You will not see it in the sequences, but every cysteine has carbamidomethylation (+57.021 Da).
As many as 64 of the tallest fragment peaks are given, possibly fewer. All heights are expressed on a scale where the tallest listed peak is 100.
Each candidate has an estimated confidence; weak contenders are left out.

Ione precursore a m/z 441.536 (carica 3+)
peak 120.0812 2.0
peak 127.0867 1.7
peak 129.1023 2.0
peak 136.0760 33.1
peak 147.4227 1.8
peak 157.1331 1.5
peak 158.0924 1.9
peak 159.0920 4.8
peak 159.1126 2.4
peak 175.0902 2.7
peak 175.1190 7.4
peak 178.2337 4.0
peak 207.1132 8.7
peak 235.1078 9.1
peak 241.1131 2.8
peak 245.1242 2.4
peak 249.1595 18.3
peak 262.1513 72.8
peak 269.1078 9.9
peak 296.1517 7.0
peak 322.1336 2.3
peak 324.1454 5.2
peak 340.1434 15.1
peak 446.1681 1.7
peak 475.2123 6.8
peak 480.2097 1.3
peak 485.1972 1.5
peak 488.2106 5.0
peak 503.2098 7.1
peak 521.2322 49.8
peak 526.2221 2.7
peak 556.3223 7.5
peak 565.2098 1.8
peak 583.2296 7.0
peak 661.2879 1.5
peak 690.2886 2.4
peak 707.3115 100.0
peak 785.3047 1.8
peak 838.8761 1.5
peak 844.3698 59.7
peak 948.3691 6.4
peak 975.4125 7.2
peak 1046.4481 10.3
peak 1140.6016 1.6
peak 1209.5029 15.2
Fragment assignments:
136.08  immonium Y
158.09  y1-17
159.09  immonium W
175.12  y1
207.11  YA-28 internal
235.11  YA internal
241.11  MH-28 internal
245.12  y2-17
249.16  a2
262.15  y2
269.11  MH internal
296.15  HW-28 internal
324.15  HW internal
340.14  AMH internal
446.17  WGSD internal
488.21  y8^2+
503.21  YAMH internal
521.23  y5
526.22  AMHW internal
690.29  y6-17
707.31  y6
844.37  y7
975.41  y8
1046.45  y9
1209.50  y10
Best match: IYAMHWGSDSR, very high
Mods: none
Elemental formula: C58H83N17O17S
Theoretical neutral mass: 1321.5874 Da
Backbone bonds with an ion: 8 of 10

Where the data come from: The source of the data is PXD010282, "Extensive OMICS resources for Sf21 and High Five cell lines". The study's record names Spodoptera frugiperda and Trichoplusia ni. Conditions of this sample: strain: High Five; material: cells; extract: tryptic peptides, high pH reversed-phase prefractionated; method: MaxQuant Andromeda peak list, HCD FTMS. The enzyme used for digestion was trypsin. Where isotope peaks gave a fragment's charge, it was converted to its singly charged m/z.